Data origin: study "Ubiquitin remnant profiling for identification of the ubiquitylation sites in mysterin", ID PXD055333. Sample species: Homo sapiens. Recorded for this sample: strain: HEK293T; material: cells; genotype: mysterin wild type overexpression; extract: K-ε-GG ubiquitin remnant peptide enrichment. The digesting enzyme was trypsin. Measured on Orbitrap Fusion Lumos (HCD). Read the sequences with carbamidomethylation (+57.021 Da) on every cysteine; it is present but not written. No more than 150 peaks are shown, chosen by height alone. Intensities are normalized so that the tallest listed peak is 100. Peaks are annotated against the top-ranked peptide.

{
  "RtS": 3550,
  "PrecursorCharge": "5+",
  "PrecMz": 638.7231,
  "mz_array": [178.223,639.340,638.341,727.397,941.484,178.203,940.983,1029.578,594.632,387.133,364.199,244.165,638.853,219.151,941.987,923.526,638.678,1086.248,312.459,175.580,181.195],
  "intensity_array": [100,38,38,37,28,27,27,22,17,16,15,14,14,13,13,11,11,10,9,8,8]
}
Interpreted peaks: y2 = 244.165 | y6 = 727.397 | y6^2+ = 364.199 | y8 = 923.526 | b15^3+ = 594.632 | b16^2+ = 940.983 | int(PCE) = 387.133 | b16^2+ isotope = 941.484 | b16^2+ 2nd isotope = 941.987
Top candidate: RAK(+114.04)DTSSEEVNLSHIVPCEPVPEEKPK
Confidence: possible, 60%
Alternative assignments: something unlisted - possible, 40%